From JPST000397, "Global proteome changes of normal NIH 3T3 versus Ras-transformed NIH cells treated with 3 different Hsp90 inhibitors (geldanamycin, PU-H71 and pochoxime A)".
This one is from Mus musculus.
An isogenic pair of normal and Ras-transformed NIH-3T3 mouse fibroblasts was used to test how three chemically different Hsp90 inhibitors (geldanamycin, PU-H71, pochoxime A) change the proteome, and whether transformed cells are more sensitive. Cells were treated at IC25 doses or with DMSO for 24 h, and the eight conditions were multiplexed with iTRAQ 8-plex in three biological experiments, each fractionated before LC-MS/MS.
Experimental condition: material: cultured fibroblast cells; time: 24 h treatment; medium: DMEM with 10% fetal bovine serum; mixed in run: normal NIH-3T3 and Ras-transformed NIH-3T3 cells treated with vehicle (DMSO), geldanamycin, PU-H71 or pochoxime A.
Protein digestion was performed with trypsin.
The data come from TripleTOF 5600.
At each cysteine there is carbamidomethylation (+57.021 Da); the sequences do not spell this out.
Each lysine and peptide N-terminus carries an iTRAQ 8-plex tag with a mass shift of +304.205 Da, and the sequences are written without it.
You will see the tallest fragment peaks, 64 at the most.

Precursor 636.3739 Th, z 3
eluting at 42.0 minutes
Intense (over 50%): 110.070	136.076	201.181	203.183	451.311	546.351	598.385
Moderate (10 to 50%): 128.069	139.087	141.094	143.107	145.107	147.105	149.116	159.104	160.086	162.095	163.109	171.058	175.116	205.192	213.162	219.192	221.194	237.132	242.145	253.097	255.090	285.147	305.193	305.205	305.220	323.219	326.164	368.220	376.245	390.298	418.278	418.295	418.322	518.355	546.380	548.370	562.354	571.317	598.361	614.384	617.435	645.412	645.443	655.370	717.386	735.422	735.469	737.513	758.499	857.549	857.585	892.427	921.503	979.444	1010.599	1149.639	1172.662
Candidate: IQVLVEADHFK, very high, 99%
Chemical formula: C74[13C]14H143N21[15N]2O23; Monoisotopic mass: 1906.1138 Da; Error: -7.3 ppm; Share of listed intensity explained: 35%; Backbone bonds with an ion: 9 of 10; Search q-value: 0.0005; From protein: Galectin-3 (Lgals3, P16110); Neutral mass: 1906.100 Da; Order not shown by the fragments: A7-D8
Peak identities: 110.07 -> H immonium, 368.22 -> y3(2+), 390.30 -> a1, 418.30 -> b1, 451.31 -> y1, 518.36 -> a2, 546.35 -> b2, 598.39 -> y2, 617.44 -> a3, 645.41 -> b3, 655.37 -> b9(2+), 758.50 -> b4, 857.59 -> b5, 921.50 -> y5, 1149.64 -> y7, 1172.66 -> b8